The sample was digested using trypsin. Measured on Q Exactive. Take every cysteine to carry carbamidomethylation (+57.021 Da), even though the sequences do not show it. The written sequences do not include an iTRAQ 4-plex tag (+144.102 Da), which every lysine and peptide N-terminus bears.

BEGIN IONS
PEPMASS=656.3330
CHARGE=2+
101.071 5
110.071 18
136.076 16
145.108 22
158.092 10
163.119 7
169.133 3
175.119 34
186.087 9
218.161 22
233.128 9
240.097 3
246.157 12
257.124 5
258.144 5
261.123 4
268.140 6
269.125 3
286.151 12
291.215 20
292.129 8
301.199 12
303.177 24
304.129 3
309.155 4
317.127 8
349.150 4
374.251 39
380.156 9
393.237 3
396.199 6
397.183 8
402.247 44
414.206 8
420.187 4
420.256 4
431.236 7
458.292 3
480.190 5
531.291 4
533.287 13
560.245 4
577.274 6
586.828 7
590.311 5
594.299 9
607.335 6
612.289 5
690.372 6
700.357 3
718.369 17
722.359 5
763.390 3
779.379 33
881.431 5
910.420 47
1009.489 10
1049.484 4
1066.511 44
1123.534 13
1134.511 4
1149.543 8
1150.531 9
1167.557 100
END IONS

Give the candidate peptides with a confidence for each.
TGVMGQYQQR
Chance of being right: 99%

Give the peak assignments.
175.119	y_1
431.236	y_3
594.299	y_4
722.359	y_5
779.379	y_6
910.420	y_7
1066.511	y_9
246.157	b_1
303.177	b_2
402.247	b_3
533.287	b_4
590.311	b_5
718.369	b_6
881.431	b_7
1009.489	b_8
158.092	y_1-NH3
286.151	y_2-NH3
414.206	y_3-NH3
577.274	y_4-NH3
1049.484	y_9-NH3
700.357	b_6-H2O
218.161	a_1
374.251	a_3
690.372	a_6
186.087	int. GQ
257.124	int. QQ
292.129	int. QY
317.127	int. MGQ
349.150	int. GQY
420.187	int. QYQ
480.190	int. MGQY
101.071	immonium Q
136.076	immonium Y
145.108	whole tag

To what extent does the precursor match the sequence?
Calculated m/z 656.3334 implies an error of -0.7 ppm.

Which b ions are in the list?
b1, b2, b3, b4, b5, b6, b7 and b8.

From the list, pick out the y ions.
y1, y3, y4, y5, y6, y7 and y9.